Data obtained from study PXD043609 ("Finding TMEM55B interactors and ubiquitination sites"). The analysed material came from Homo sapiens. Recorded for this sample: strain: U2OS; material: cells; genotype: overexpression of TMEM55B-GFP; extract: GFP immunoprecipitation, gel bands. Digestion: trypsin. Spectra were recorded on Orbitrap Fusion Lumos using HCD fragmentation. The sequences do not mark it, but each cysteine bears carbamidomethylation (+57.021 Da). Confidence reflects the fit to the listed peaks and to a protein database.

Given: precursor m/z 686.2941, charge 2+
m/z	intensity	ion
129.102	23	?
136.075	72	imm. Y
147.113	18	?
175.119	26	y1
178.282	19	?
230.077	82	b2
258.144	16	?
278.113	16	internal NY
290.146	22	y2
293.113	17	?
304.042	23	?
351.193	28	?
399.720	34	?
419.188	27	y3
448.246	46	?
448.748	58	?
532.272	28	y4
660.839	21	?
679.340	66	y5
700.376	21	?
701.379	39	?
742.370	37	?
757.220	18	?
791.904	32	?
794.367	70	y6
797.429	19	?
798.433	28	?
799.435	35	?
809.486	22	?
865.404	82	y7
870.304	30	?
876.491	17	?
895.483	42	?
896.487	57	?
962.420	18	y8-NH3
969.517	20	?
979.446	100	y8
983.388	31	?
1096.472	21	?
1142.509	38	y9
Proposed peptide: DNYNADFLEDR (very strong)
Elemental formula: C58H82N16O23; Error: -0.2 ppm; Explained intensity: 46%; Cleavages seen: 9 of 10; Residues whose order the peaks leave open: D1-N2